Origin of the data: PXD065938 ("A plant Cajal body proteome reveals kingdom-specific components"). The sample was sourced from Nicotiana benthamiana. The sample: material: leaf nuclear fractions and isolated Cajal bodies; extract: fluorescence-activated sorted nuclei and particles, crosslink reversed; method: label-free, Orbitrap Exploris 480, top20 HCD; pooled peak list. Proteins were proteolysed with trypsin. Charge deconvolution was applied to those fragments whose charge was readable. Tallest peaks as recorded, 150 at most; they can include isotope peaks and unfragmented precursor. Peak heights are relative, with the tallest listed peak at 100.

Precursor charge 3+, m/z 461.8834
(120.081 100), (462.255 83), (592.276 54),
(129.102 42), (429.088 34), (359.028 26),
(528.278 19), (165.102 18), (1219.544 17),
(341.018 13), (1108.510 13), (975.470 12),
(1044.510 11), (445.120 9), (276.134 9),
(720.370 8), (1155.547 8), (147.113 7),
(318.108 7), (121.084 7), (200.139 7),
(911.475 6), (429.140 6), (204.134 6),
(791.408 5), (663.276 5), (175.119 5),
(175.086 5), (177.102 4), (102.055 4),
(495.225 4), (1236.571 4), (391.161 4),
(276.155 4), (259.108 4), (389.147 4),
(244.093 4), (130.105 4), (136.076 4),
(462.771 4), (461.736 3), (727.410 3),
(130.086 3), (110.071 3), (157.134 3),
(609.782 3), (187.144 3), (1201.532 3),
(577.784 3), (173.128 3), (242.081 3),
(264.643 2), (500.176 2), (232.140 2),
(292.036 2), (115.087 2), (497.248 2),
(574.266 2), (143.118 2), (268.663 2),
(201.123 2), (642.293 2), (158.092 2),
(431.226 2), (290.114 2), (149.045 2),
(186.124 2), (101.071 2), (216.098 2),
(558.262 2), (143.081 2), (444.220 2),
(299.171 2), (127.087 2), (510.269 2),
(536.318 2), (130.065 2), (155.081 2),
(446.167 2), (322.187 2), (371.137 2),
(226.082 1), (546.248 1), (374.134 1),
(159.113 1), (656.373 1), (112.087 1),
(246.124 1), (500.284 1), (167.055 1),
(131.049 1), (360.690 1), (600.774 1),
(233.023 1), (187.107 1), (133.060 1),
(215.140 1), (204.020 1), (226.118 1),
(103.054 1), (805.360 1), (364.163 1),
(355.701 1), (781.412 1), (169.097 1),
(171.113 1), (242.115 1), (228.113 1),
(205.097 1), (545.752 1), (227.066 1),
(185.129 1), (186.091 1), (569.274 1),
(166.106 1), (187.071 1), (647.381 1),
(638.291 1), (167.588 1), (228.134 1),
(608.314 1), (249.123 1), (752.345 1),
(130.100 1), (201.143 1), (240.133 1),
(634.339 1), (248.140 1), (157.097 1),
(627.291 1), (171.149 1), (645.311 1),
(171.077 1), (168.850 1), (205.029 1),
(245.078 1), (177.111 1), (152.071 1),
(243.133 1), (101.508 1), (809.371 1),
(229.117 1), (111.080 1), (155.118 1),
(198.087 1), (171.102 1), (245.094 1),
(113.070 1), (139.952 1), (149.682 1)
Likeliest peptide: FQDW(ox)AKPGSM(ox)GK
How sure: highly likely, 85%
Other possibilities: none in contention
Cleavages seen: 9 of 11 | Measured neutral mass: 1382.628 Da | Residues whose order the peaks leave open: G8-M10
Identified fragments: 147.113 y1, 204.134 y2, 495.225 y5, 592.276 y6, 720.370 y7, 360.690 y7²⁺, 791.408 y8, 497.248 y9²⁺, 1108.510 y10, 1236.571 y11, 276.134 b2, 391.161 b3, 129.102 y1-H2O, 130.086 y1-NH3, 186.124 y2-H2O, 187.107 y2-NH3, 431.226 y5-CH4SO, 528.278 y6-CH4SO, 574.266 y6-H2O, 656.373 y7-CH4SO, 727.410 y8-CH4SO, 975.470 y9-H2O, 1044.510 y10-CH4SO, 545.752 y10-H2O²⁺, 546.248 y10-NH3²⁺, 609.782 y11-H2O²⁺, 259.108 b2-NH3, 374.134 b3-NH3, 248.140 a2, 127.087 int PG-CO, 155.081 int PG, 200.139 int AK, 216.098 int QD-CO, 242.115 int PGS, 244.093 int QD, 290.114 int DW(ox)-CO, 318.108 int DW(ox), 389.147 int DW(ox)A, 446.167 int QDW(ox), 101.071 imm. Q, 120.081 imm. F, 121.084 imm. F 13C, 201.143 int AK 13C, 245.094 int QD 13C